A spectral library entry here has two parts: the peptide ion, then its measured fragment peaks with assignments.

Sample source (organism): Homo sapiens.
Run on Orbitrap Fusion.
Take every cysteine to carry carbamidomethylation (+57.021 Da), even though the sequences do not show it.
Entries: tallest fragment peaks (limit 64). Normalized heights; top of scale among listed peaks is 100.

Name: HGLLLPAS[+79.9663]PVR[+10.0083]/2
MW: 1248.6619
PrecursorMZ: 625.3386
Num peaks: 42
120.082 15
129.103 9
136.062 60
136.075 10
142.228 5
151.112 8
151.121 22
151.144 42
151.153 28
152.058 35
167.094 9 a2
175.119 7
185.128 27 y1
195.089 78 b2
216.089 14
224.466 7
227.103 7
242.155 7
290.164 29 b3-H2O
308.174 45 b3
381.251 34 y3
393.262 7 a4
421.259 51 b4
426.248 7
450.269 9 y4-H3PO4
506.348 11 a5
534.346 44 b5
567.349 13
567.851 14
576.354 43 precursor-H3PO4++
618.366 100 y6-H3PO4
618.454 7
660.647 8
716.344 12 y6
731.452 34 y7-H3PO4
829.428 11 y7
844.537 32 y8-H3PO4
862.562 8
942.494 9
957.633 26
1014.654 36
1112.619 9 y10
Confidence: 99%